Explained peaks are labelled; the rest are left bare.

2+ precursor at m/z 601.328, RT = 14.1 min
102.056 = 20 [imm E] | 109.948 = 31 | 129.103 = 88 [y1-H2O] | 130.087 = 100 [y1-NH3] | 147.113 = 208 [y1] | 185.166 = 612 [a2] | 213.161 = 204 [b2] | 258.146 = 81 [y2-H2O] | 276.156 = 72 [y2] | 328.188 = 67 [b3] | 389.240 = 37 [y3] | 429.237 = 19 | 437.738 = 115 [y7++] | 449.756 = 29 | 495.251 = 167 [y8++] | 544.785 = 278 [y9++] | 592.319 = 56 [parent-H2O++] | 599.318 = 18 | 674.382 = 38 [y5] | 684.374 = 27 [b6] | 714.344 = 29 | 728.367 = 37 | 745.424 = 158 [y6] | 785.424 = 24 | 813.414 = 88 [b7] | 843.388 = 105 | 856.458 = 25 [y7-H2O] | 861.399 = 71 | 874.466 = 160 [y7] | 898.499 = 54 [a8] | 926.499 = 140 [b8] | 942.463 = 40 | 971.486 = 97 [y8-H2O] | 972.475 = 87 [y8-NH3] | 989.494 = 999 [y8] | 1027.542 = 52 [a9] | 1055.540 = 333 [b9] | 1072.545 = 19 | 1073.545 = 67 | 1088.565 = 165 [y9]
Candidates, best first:
* LVDEARELEK	99%
Calculated monoisotopic mass: 1200.6350 Da
Bonds covered: 9 of 9
Species: Methanococcus maripaludis
Precursor neutral mass: 1200.641 Da

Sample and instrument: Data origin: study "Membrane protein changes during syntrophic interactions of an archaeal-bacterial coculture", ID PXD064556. Species in the dataset: Nitratidesulfovibrio vulgaris str. Hildenborough and Methanococcus maripaludis S2. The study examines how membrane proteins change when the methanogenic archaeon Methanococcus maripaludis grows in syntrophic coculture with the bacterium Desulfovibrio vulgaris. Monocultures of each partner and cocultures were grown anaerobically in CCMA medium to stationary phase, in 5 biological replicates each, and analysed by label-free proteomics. The sample: material: whole cells; medium: CCMA medium, anaerobic, 37 °C; time: stationary phase. enzyme=trypsin. Instrument and fragmentation method: Orbitrap Exploris 480, HCD.